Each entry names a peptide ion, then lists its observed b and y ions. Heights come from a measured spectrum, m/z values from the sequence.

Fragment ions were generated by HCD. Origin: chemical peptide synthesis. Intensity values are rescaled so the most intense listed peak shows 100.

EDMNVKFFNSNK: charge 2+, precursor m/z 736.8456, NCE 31
<pre>
147.113 (I=29) = y1+
245.077 (I=68) = b2+
261.156 (I=30) = y2+
348.188 (I=30) = y3+
376.117 (I=20) = b3+
442.735 (I=7) = y7++
462.231 (I=34) = y4+
490.160 (I=43) = b4+
492.269 (I=7) = y8++
549.291 (I=20) = y9++
589.229 (I=30) = b5+
609.299 (I=46) = y5+
614.811 (I=62) = y10++
672.324 (I=23) = y11++
717.324 (I=4) = b6+
756.367 (I=88) = y6+
864.392 (I=14) = b7+
884.462 (I=100) = y7+
983.531 (I=32) = y8+
1011.460 (I=7) = b8+
1097.574 (I=21) = y9+
1125.503 (I=4) = b9+
1212.535 (I=5) = b10+
1326.578 (I=4) = b11+
</pre>

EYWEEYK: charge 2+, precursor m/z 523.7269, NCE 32
<pre>
147.113 (I=28) = y1+
293.113 (I=6) = b2+
310.176 (I=74) = y2+
377.674 (I=11) = y5++
439.219 (I=36) = y3+
459.206 (I=2) = y6++
479.193 (I=2) = b3+
568.261 (I=85) = y4+
608.235 (I=5) = b4+
754.341 (I=100) = y5+
917.404 (I=7) = y6+
</pre>

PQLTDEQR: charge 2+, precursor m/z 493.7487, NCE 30
<pre>
175.119 (I=17) = y1+
226.119 (I=78) = b2+
303.178 (I=19) = y2+
324.651 (I=2) = y5++
339.203 (I=13) = b3+
432.220 (I=18) = y3+
445.222 (I=4) = y7++
547.247 (I=11) = y4+
555.277 (I=6) = b5+
648.295 (I=47) = y5+
761.379 (I=100) = y6+
889.437 (I=30) = y7+
</pre>

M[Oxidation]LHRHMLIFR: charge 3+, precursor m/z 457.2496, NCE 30
<pre>
175.119 (I=20) = y1+
277.647 (I=1) = b4++
322.187 (I=9) = y2+
340.202 (I=7) = y5++
346.176 (I=14) = b5++
398.186 (I=3) = b3+
408.731 (I=7) = y6++
411.697 (I=8) = b6++
435.271 (I=32) = y3+
468.239 (I=5) = b7++
486.782 (I=28) = y7++
548.355 (I=43) = y4+
554.287 (I=5) = b4+
555.311 (I=100) = y8++
611.853 (I=19) = y9++
679.396 (I=72) = y5+
691.346 (I=8) = b5+
816.455 (I=14) = y6+
</pre>

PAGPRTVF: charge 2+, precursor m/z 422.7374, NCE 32
<pre>
166.086 (I=11) = y1+
169.097 (I=15) = b2+
226.119 (I=4) = b3+
240.140 (I=2) = b5++
290.664 (I=3) = b6++
340.198 (I=3) = b7++
522.303 (I=2) = y4+
580.320 (I=5) = b6+
619.356 (I=10) = y5+
676.378 (I=69) = y6+
679.389 (I=5) = b7+
747.415 (I=100) = y7+
</pre>

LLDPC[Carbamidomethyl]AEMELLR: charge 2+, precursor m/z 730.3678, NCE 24
<pre>
175.119 (I=2) = y1+
227.175 (I=13) = b2+
288.203 (I=2) = y2+
342.202 (I=21) = b3+
401.287 (I=2) = y3+
511.244 (I=3) = y8++
530.330 (I=2) = y4+
559.770 (I=100) = y9++
599.286 (I=1) = b5+
617.284 (I=40) = y10++
661.370 (I=4) = y5+
670.323 (I=2) = b6+
673.826 (I=2) = y11++
790.413 (I=7) = y6+
799.365 (I=2) = b7+
861.450 (I=8) = y7+
1021.481 (I=4) = y8+
1059.448 (I=1) = b9+
1118.533 (I=38) = y9+
1233.560 (I=23) = y10+
</pre>

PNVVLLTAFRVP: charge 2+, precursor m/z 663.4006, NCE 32
<pre>
116.071 (I=5) = y1+
212.103 (I=97) = b2+
215.139 (I=3) = y2+
311.171 (I=100) = b3+
371.240 (I=5) = y3+
410.240 (I=38) = b4+
518.309 (I=13) = y4+
523.324 (I=17) = b5+
556.335 (I=7) = b10++
589.346 (I=20) = y5+
605.869 (I=3) = b11++
636.408 (I=5) = b6+
690.393 (I=54) = y6+
737.456 (I=2) = b7+
803.477 (I=60) = y7+
916.561 (I=81) = y8+
1015.630 (I=49) = y9+
1111.662 (I=3) = b10+
1114.698 (I=19) = y10+
1228.741 (I=9) = y11+
</pre>